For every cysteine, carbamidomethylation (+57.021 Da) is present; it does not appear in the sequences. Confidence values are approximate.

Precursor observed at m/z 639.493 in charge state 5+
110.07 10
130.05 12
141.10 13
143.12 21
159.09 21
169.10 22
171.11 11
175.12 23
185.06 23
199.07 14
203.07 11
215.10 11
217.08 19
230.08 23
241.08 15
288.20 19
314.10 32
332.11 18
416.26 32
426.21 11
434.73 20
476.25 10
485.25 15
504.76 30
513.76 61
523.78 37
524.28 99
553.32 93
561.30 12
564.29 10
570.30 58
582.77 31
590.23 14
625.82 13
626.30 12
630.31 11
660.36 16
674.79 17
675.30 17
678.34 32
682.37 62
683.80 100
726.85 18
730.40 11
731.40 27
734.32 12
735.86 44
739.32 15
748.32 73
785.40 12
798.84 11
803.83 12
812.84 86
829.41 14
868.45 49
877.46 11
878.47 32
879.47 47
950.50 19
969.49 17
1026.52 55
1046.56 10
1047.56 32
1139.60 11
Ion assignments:
y1 +R	175.12
y2 +L	288.20
y3 +Q	416.26
y4 +H	553.32
y5 +E	682.37
y6 +W	868.45
y6++	434.73
y7 +T	969.49
y7++	485.25
y8 +G	1026.52
y8++	513.76
y9 +L	1139.60
y9++	570.30
y11++ +SE	678.34
y12++ +D	735.86
b2 +AV	171.11
b5 +QQH	564.29
b7 +QH	829.41
b10++ +GYD	582.77
b12++ +SD	683.80
b13++ +E	748.32
b14++ +E	812.84
y6-NH3++	426.21
y7-H2O++	476.25
y8-H2O++	504.76
y9-H2O++	561.30
y10-H2O++	625.82
y12-H2O++	726.85
b12-H2O++	674.79
b13-H2O++	739.32
b14-H2O++	803.83
a2	143.12
int DS-H2O	185.06
int SE-H2O	199.07
int DS	203.07
int VD	215.10
int SE	217.08
int SDE-H2O	314.10
int SDE	332.11
immonium H	110.07
immonium W	159.09
b12-H2O++ isotope	675.30
Putative peptide: AVQQHQHGYDSDEEVDSELGTWEHQLR (prob. 0.99)
Modifications: none
Calculated mass: 3192.4133 Da
Intensity explained: 72%
Bonds covered: 18 of 26
Residues the ladder does not order: A1-V2, Q3-H5, Q6-H7, G8-D10, S11-D12, S17-E18

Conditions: The sample material stems from Homo sapiens. Proteins were cut into peptides with trypsin. Method used for fragmentation: HCD.